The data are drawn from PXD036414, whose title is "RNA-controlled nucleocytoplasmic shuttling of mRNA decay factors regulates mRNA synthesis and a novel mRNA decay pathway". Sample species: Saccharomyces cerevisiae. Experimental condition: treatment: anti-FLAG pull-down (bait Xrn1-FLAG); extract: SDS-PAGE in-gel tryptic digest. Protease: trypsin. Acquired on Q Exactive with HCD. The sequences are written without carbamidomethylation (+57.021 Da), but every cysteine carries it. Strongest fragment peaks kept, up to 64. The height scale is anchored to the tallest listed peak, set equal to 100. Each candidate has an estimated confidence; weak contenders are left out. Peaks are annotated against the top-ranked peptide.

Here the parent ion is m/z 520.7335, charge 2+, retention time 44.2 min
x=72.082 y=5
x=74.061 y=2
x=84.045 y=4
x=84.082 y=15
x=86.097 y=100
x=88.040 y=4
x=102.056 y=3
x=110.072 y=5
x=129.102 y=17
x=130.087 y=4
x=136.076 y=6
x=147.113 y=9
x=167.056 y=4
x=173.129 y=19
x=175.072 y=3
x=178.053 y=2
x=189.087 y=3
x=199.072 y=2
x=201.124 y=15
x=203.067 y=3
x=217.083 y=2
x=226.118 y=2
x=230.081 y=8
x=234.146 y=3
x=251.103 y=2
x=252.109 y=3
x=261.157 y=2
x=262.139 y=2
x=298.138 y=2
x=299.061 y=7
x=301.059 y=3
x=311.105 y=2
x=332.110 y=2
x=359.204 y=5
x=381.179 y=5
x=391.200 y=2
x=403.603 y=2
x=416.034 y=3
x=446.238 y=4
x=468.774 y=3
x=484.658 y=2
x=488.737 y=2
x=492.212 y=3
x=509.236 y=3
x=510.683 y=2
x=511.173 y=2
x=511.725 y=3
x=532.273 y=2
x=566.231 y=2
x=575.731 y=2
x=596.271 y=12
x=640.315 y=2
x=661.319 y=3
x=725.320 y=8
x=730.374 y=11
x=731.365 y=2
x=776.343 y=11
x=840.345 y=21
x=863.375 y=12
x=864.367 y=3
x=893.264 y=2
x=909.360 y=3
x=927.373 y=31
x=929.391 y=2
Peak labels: 147.113: y1, 234.146: y2, 381.179: y3, 509.236: y4, 596.271: y5, 725.320: y6, 840.345: y7, 927.373: y8, 201.124: b2, 129.102: y1-18, 130.087: y1-17, 492.212: y4-17, 532.273: y5-64, 661.319: y6-64, 776.343: y7-64, 863.375: y8-64, 909.360: y8-18, 298.138: b3-18, 173.129: a2, 488.737: p-64^2, 511.725: p-18^2, 175.072: SD-28 internal, 189.087: ES-28 internal, 199.072: ES-18 internal, 203.067: SD internal, 217.083: ES internal, 332.110: SDE internal, 84.045: Imm-E-18, 84.082: Imm-K-17, 86.097: Imm-L/I, 88.040: Imm-D, 102.056: Imm-E
Proposed sequence: ISDESQM(ox)SK [99%]
Modifications: oxidation on M7
Molecular formula: C40H69N11O19S
Monoisotopic mass: 1039.4492 Da
Precursor mass error: +3.1 ppm
Matched intensity: 76%
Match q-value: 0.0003
Source protein: Periodic tryptophan protein 1 (PWP1, P21304)
Protein's organism: Saccharomyces cerevisiae
Observed mass: 1039.452 Da